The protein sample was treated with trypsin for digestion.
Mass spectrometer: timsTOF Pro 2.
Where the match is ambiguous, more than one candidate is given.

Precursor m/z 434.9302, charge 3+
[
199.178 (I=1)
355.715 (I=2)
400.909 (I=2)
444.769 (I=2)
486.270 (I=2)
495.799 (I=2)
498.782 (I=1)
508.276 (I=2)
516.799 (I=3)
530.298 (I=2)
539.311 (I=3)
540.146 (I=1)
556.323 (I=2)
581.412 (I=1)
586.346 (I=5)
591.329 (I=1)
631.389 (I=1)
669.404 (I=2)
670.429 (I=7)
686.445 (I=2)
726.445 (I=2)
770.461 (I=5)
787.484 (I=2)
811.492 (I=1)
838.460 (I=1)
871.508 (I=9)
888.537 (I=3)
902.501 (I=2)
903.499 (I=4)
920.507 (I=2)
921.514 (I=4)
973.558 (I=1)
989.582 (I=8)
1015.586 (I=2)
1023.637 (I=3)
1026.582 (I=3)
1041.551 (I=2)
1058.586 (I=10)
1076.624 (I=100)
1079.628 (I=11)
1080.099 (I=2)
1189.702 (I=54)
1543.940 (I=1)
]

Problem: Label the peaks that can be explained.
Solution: 686.445 is y5 | 787.484 is y6 +T | 888.537 is y7 +T | 444.769 is y7++ | 989.582 is y8 +T | 1076.624 is y9 +S | 1189.702 is y10 +I | 556.323 is y4-NH3 | 669.404 is y5-NH3 | 770.461 is y6-NH3 | 871.508 is y7-NH3 | 1058.586 is y9-H2O | 530.298 is y9-NH3++ | 586.346 is y10-H2O++ | 199.178 is a2

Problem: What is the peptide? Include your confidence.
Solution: IISTTTLNKRR
How sure: 0.99
Alternatives: none in contention